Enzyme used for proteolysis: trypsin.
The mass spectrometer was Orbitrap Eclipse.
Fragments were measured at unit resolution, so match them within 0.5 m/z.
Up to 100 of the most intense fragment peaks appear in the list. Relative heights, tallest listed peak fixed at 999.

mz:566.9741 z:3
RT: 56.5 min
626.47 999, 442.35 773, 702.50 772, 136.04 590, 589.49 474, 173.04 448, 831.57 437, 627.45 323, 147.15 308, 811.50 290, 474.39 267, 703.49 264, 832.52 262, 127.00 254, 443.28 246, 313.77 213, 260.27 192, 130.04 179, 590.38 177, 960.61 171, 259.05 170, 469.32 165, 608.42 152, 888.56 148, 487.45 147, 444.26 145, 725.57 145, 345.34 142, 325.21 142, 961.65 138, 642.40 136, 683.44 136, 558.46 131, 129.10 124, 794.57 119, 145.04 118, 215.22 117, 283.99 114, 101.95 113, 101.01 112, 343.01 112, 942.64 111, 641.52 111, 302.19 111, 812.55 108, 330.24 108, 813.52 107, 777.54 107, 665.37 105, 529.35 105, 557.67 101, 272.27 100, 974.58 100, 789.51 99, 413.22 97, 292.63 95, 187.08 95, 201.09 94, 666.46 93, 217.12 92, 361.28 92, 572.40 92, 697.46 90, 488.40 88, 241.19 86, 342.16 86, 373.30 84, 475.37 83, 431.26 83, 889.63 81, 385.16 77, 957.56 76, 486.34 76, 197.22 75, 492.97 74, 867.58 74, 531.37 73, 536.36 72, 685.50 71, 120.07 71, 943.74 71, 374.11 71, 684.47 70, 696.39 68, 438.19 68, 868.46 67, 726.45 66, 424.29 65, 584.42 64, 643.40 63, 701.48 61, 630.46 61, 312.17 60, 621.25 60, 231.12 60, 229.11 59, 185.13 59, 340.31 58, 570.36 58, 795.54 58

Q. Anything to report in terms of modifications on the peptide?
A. No.

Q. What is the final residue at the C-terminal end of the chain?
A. Lysine (K)

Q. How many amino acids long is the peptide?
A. 16 amino acid residues.

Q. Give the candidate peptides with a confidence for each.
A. ITANSPVQYVPSPPTK
Confidence: 99%

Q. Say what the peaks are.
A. 147.15 -> y1, 345.34 -> y3, 173.04 -> y3^2, 442.35 -> y4, 529.35 -> y5, 626.47 -> y6, 313.77 -> y6^2, 725.57 -> y7, 888.56 -> y8, 558.46 -> y10^2, 215.22 -> b2, 584.42 -> b6, 683.44 -> b7, 811.50 -> b8, 974.58 -> b9, 424.29 -> y4-18, 608.42 -> y6-18, 197.22 -> b2-18, 469.32 -> b5-18, 957.56 -> b9-17, 136.04 -> immonium Y, 443.28 -> y4 13C, 627.45 -> y6 13C, 684.47 -> b7 13C, 812.55 -> b8 13C, 889.63 -> y8 13C

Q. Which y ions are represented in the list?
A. y1, y3, y4, y5, y6, y7, y8 and y10.

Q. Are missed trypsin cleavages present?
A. Missed sites: 0.

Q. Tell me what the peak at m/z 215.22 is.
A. The peak at m/z 215.22 is assigned to b2, which represents the first 2 residues (IT), charge 1+.

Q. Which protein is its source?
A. Ubiquinol-cytochrome c reductase (TGME49_288750, A0A125YYJ5), residues 19 to 34.